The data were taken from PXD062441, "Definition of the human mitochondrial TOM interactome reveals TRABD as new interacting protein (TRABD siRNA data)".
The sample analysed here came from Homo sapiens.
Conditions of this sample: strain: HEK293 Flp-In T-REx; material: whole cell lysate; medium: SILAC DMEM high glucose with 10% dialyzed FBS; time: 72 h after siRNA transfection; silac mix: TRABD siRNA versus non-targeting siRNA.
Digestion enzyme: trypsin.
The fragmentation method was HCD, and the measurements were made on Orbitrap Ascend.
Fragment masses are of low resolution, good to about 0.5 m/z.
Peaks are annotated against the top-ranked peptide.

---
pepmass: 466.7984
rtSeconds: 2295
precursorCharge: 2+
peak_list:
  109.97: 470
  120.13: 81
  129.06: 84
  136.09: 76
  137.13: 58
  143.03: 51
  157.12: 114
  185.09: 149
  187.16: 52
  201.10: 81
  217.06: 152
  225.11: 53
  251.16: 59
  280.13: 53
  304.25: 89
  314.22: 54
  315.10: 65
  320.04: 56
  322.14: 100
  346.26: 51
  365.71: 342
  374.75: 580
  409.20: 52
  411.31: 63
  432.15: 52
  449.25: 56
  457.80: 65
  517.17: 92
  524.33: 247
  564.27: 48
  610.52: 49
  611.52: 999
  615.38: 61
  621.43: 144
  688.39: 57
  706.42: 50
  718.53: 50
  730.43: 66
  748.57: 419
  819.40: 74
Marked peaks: 411.31 = y3 +LLR[Label:13C(6)15N(4)] | 524.33 = y4 +L | 611.52 = y5 +S | 748.57 = y6 +H | 322.14 = b3 +ALH | 409.20 = b4 +S | 280.13 = y2-18 | 304.25 = b3-18 | 157.12 = a2 | 185.09 = y1 or b2 | 365.71 = y6-18^2 or b7-18^2 | 374.75 = y6^2 or b7^2 | 457.80 = p-18^2 | 109.97 = imm(H)
Putative IDs:
1. ALHSLLLR[Label:13C(6)15N(4)] | confident, 99%
Monoisotopic mass: 931.5843 Da | Precursor error: -2.2 ppm | Protein's organism: Homo sapiens | Observed mass: 931.582 Da | Order not fixed by the main ion series: A1-L2, L6-R8